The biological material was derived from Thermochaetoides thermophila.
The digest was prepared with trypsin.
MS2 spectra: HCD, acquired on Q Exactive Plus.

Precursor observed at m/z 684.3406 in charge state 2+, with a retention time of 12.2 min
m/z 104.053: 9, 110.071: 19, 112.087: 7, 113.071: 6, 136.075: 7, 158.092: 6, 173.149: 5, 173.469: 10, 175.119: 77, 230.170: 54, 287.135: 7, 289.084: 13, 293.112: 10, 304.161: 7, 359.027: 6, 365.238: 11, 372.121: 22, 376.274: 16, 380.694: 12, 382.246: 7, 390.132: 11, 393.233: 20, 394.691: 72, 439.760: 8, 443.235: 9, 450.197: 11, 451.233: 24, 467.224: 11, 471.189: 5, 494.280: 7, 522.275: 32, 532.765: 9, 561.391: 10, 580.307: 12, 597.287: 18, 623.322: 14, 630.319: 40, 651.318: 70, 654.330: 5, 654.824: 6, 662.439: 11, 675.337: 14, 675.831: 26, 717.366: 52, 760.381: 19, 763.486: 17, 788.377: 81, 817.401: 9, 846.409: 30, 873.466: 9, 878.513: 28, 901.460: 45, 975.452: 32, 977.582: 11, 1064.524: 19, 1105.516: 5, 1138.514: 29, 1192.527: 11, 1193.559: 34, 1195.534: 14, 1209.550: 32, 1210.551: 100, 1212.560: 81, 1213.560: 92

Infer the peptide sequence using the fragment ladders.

The precursor sits at m/z 684.3406 with charge 2+, so the neutral mass is 1366.667 Da.

Starting from water plus a proton (19.018), the y series reads from the C-terminus:
y1 175.119: +156.101 = R
y2 304.161: +129.042 = E
y3 467.224: +163.063 = Y
y4 580.307: +113.083 = L/I
y5 717.366: +137.059 = H
y6 846.409: +129.043 = E
y7 975.452: +129.043 = E
Gap between the last y ion and the whole peptide (MH+): 392.22 = Y with the terminal +229.16

b-ion ladder, read starting at the N-terminus, from a single proton (1.007):
b1 393.233: +392.226 = Y with the terminal +229.16
b2 522.275: +129.042 = E
b3 651.318: +129.043 = E
b4 788.377: +137.059 = H
b5 901.460: +113.083 = L/I
b6 1064.524: +163.064 = Y
b7 1193.559: +129.035 = E
Beyond the last b ion, up to the whole peptide (MH+, less water): 156.10 = R

The spectrum is assigned to [TMT6plex]-YEEHLYER, calculated mass 1366.672 Da. Caveat: nothing in these steps tells L from I.

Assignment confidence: near certain, 99%
Ion assignments: 110.071 imm. H, 112.087 imm. R-NH3, 136.075 imm. Y, 158.092 y_1-NH3, 175.119 y_1, 230.170 whole tag, 287.135 y_2-NH3, 293.112 int YE, 304.161 y_2, 365.238 a_1, 393.233 b_1, 394.691 b_4²⁺, 450.197 y_3-NH3, 451.233 b_5²⁺, 467.224 y_3, 494.280 a_2, 522.275 b_2, 532.765 b_6²⁺, 580.307 y_4, 597.287 b_7²⁺, 623.322 a_3, 651.318 b_3, 675.337 p-H2O²⁺, 675.831 p-NH3²⁺, 717.366 y_5, 760.381 a_4, 788.377 b_4, 846.409 y_6, 873.466 a_5, 901.460 b_5, 975.452 y_7, 1064.524 b_6, 1193.559 b_7